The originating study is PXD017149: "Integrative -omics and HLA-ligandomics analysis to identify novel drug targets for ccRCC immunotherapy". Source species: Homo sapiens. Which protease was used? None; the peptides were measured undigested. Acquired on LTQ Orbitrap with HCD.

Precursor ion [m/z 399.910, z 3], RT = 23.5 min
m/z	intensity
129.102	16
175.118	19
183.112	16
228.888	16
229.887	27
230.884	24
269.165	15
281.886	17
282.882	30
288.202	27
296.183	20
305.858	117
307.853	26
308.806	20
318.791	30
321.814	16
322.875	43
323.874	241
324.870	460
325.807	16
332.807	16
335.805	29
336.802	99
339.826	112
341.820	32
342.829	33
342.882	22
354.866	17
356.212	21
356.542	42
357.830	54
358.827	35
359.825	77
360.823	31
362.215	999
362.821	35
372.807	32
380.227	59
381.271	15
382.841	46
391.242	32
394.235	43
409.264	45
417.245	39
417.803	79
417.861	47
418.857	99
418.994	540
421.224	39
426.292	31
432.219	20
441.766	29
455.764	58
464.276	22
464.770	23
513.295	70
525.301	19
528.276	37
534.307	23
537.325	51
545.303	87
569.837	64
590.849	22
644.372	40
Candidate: RRLQVQERL
Confidence: 0.90
Calculated monoisotopic mass: 1196.7102 Da | Matched intensity: 12% | Bond coverage: 5 of 8 | Organism: Homo sapiens
Annotation:
288.202	y2+
417.245	y3+
545.303	y4+
644.372	y5+
426.292	b3+
391.242	b6++
455.764	b7++
528.276	y4-NH3+
296.183	b2-NH3+
409.264	b3-NH3+
537.325	b4-NH3+
269.165	b4-NH3++
525.301	b8-NH3++
394.235	parent-NH3+++